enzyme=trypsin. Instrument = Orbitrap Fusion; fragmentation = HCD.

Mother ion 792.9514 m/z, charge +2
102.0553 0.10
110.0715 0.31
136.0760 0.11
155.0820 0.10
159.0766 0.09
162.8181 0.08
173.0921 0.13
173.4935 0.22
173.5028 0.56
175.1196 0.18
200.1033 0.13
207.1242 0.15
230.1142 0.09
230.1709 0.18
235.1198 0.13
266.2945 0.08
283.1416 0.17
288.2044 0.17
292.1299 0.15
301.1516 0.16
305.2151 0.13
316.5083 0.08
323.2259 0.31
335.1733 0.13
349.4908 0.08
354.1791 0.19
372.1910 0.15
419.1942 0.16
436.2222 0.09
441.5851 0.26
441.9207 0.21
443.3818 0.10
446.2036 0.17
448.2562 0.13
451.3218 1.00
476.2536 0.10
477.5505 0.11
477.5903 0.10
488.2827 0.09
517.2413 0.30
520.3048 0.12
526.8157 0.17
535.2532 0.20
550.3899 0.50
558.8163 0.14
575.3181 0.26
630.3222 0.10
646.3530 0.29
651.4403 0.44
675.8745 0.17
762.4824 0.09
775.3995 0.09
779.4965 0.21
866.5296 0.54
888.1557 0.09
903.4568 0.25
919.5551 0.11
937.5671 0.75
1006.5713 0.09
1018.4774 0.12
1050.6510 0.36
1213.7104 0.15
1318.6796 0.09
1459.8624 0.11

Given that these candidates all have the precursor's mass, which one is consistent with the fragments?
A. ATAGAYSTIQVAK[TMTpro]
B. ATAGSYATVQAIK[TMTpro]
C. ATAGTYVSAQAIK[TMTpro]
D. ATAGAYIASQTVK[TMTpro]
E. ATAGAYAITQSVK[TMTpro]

(D)

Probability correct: 98%
Labelled peaks: 136.0760 = imm(Y), 155.0820 = b2-H2O, 159.0766 = AS internal, 173.0921 = b2, 200.1033 = AGA internal, 230.1142 = QT internal, 283.1416 = b4-H2O, 292.1299 = GAY internal, 301.1516 = b4, 305.2151 = cleaved tag, 354.1791 = b5-H2O, 372.1910 = b5, 451.3218 = y1, 517.2413 = b6-H2O, 535.2532 = b6, 550.3899 = y2, 630.3222 = b7-H2O, 651.4403 = y3, 779.4965 = y4, 866.5296 = y5, 919.5551 = y6-H2O, 937.5671 = y6, 1050.6510 = y7, 1213.7104 = y8